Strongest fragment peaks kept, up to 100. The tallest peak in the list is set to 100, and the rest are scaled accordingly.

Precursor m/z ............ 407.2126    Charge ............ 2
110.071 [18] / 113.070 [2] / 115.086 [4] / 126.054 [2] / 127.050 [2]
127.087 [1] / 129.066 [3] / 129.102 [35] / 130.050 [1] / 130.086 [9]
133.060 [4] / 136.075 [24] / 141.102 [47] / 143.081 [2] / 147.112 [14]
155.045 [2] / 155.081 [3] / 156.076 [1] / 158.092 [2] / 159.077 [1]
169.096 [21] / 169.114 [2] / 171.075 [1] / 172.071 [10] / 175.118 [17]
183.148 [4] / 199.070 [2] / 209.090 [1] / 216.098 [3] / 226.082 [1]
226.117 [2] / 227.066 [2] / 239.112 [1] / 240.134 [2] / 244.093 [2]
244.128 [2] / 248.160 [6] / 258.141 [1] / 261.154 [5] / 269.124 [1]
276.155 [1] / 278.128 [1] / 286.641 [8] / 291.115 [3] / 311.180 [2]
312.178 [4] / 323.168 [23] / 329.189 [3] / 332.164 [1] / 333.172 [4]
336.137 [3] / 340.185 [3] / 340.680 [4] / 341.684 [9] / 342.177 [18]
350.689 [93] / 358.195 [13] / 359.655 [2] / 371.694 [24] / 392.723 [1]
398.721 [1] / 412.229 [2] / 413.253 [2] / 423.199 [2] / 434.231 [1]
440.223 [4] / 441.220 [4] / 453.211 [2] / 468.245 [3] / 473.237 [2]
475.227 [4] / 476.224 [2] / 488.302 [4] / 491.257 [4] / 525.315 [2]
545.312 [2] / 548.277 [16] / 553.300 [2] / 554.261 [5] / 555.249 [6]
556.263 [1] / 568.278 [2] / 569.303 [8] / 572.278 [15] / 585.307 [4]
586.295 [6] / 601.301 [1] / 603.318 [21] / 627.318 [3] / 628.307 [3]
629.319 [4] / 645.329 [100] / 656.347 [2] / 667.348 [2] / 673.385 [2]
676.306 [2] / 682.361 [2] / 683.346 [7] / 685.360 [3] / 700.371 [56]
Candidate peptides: {"APPGGGTTR": "almost certain, 99%"}
Modifications: none; Formula: C33H56N12O12; Matched intensity: 35%; Backbone bonds with an ion: 6 of 8; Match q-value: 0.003; From protein: Nucleosome-remodeling factor subunit BPTF (BPTF, Q12830); Protein's organism: Homo sapiens; Observed mass: 812.411 Da
Identified fragments: a2 = 141.102; y1-NH3 = 158.092; b2 = 169.096; internal GGG = 172.071; y1 = 175.118; internal GGT = 216.098; internal PGGG = 269.124; b4 = 323.168; y8++ = 371.694; y4 = 434.231; y5 = 491.257; y6 = 548.277; y7-H2O = 627.318; y7-NH3 = 628.307; y7 = 645.329

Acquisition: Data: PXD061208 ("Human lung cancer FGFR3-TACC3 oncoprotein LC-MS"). The biological source of the sample is Homo sapiens. Sample conditions: strain: A549; material: cell lysate immunoprecipitate; genotype: FGFR3 overexpression; extract: anti-FLAG immunoprecipitation. Proteins were proteolysed with trypsin. Measured on Orbitrap Exploris 480 (HCD).